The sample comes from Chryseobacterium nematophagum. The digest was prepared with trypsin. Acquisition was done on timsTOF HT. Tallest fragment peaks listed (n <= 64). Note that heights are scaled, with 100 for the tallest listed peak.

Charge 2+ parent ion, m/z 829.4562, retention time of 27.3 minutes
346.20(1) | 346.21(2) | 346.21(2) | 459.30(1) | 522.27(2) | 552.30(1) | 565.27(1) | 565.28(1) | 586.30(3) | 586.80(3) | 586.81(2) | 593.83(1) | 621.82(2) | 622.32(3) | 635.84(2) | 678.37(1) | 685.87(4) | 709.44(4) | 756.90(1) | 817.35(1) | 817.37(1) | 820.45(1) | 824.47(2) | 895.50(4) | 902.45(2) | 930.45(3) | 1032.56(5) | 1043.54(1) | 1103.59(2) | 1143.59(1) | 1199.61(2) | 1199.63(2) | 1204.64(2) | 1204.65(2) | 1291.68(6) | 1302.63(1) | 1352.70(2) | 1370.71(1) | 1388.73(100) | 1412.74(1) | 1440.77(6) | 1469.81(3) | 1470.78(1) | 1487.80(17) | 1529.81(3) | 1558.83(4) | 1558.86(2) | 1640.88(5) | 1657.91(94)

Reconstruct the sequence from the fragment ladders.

The precursor has m/z 829.4562 and charge 2+, which gives a neutral mass of 1656.898 Da.

The y series is read from the C-terminus and starts from water plus a proton (19.018):
y ion 346.21: +327.19 = residues not identified by this step
y ion 459.30: +113.09 = L/I
y ion 709.44: +250.14 = a gap that fits H + L/I (order open)
y ion 824.47: +115.03 = D
y ion 895.50: +71.03 = A
y ion 1032.56: +137.06 = H
y ion 1103.59: +71.03 = A
y ion 1204.64: +101.05 = T
y ion 1291.68: +87.04 = S
y ion 1388.73: +97.05 = P
y ion 1487.80: +99.07 = V
y ion 1558.83: +71.03 = A
Last y ion to whole peptide (MH+): 99.08 = V

Beginning at a proton (1.007), read the b ions from the N-terminus:
b ion 1199.61: +1198.60 = residues not identified by this step
b ion 1440.77: +241.16 = a gap that fits K + L/I, or L/I + Q (order open)
Final b -> MH+ less water: 199.12 = a gap that fits A + K (order open)

b 1440.77 plus y 346.21 differs from the neutral mass plus two protons by 128.07 = Q

The steps fix VAVPSTAHAD{250.14}LQ{199.12}, where a mass stands for residues that they leave open. Leu and Ile weigh the same, so both are written L.

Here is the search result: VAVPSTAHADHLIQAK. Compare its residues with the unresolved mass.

HL accounts for the 250.14 gap (calc. 250.143).
AK accounts for the 199.12 gap (calc. 199.132).
Peptide mass: 1656.895 Da (calculated).

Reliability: 99%
Peak assignments:
  346.21 y3 +QAK
  459.30 y4 +I
  709.44 y6 +HL
  824.47 y7 +D
  895.50 y8 +A
  1032.56 y9 +H
  1103.59 y10 +A
  552.30 y10++
  1204.64 y11 +T
  1291.68 y12 +S
  1388.73 y13 +P
  1487.80 y14 +V
  1558.83 y15 +A
  1199.61 b12
  1440.77 b14 +IQ
  593.83 y11-H2O++
  1370.71 y13-H2O
  685.87 y13-H2O++
  1469.81 y14-H2O
  1470.78 y14-NH3
  820.45 parent-H2O++
  1657.91 parent